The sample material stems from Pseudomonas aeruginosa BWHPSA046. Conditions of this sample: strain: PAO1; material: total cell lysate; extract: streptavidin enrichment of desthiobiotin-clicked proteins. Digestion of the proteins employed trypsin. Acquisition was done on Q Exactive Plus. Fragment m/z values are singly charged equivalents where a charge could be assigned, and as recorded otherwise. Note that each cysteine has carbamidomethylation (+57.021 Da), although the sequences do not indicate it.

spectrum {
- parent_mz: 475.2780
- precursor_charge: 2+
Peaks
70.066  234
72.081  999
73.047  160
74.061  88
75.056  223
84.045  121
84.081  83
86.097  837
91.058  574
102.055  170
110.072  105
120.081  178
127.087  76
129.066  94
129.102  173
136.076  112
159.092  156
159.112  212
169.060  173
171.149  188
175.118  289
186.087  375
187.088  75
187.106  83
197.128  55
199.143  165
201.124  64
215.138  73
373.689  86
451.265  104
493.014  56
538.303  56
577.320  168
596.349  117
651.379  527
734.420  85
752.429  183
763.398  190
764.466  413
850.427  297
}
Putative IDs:
1. GQLSLIYR	99%
Chemical formula: C43H72N12O12; Calculated monoisotopic mass: 948.5393 Da; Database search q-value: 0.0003; Stretches of unproven order: G1-Q2, S4-L5, I6-Y7
Ion assignments: 86.097 immonium L/I, 651.379 y5+, 764.466 y6+, 186.087 b2+, 175.118 y1+, 169.060 b2-NH3+, 84.045 immonium Q-NH3, 136.076 immonium Y, 451.265 y3+